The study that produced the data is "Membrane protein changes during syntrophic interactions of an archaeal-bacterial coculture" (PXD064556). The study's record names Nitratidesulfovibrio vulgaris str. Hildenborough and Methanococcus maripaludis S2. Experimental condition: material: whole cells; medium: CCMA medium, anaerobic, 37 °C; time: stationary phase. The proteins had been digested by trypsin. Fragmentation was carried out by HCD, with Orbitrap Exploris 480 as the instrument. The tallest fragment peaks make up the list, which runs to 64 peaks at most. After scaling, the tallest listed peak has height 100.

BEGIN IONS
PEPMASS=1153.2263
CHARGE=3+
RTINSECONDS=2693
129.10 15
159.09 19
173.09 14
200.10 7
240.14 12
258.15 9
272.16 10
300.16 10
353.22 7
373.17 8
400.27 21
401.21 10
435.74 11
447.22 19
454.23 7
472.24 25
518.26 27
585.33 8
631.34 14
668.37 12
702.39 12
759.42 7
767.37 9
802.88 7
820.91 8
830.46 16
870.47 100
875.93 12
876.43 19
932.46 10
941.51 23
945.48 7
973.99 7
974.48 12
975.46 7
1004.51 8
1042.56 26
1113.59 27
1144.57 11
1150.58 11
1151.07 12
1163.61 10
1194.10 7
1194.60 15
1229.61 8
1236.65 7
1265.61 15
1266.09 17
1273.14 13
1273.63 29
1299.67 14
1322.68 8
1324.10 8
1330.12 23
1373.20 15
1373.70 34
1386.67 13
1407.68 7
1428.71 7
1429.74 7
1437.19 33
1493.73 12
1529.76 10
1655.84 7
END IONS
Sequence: TAVEAITIEDDEYDDLLESVYKDAPFDKPR
How sure: 99%
PTMs: none | Precursor mass error: +3.2 ppm | Matched intensity: 30% | Cleavages seen: 17 of 29 | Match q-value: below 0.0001 | Protein: DUF748 domain-containing protein (DVU_0961, Q72DG8) | Taxon: Nitratidesulfovibrio vulgaris | Observed mass: 3456.657 Da | Order not shown by the fragments: T1-A2, E12-Y13, D14-S19, Y21-K22, P25-F26, K28-R30
Peak assignments: {"y24 2+": 1437.19, "b5": 472.24, "y22 2+": 1330.12, "y3": 400.27, "y7": 830.46, "y21 2+": 1265.61, "b2": 173.09, "y23 2+": 1386.67, "y11 2+": 668.37, "y25 2+": 1493.73, "y19 2+": 1150.58, "b3": 272.16, "internal AVE": 300.16, "b4": 401.21, "y4 2+": 258.15, "b6": 585.33, "y17 2+": 1004.51, "b5-H2O": 454.23, "y6": 759.42, "y8": 945.48, "y10": 1236.65}